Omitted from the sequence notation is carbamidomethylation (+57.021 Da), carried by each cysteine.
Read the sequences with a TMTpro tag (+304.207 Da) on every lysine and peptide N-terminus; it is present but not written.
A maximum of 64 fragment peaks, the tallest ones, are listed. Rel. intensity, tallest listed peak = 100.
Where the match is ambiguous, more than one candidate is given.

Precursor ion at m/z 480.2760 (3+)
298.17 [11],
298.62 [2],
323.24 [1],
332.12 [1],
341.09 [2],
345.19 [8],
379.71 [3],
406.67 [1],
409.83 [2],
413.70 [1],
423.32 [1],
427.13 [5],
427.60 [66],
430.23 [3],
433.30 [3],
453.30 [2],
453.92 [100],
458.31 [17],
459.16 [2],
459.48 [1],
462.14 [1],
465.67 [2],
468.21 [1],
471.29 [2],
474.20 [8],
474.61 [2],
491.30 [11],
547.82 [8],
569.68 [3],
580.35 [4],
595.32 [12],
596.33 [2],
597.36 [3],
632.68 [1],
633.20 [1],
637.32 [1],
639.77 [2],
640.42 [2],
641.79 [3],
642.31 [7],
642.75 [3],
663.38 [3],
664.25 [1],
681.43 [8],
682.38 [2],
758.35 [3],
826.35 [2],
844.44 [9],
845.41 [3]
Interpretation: GAFTYHLVAR
Probability correct: 0.99
Mods: only the fixed ones; Monoisotopic mass: 1437.8053 Da; Mass error: +0.6 ppm; Share of listed intensity explained: 36%; Cleavages seen: 7 of 9; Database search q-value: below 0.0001; Species: Streptomyces formicae
Fragment annotation: 298.17 (y5(2+)); 345.19 (y3); 379.71 (y6(2+)); 430.23 (y7(2+)); 433.30 (b2); 458.31 (y4); 459.16 (y4 iso1); 474.20 (prec-18(3+)); 491.30 (b6(2+)); 547.82 (b7(2+)); 580.35 (b3); 595.32 (y5); 596.33 (y5 iso1); 597.36 (b8(2+)); 663.38 (b4-18); 664.25 (b4-18 iso1); 681.43 (b4); 682.38 (b4 iso1); 758.35 (y6); 844.44 (b5); 845.41 (b5 iso1)

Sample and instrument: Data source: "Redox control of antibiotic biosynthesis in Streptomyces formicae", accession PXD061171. Source species: Streptomyces formicae. Recorded for this sample: material: whole-cell biomass; medium: SFM agar; time: 5 days growth. The proteins had been digested by trypsin. The instrument was Orbitrap Eclipse, and the fragmentation method was CID. Fragment m/z values are accurate only to about 0.5.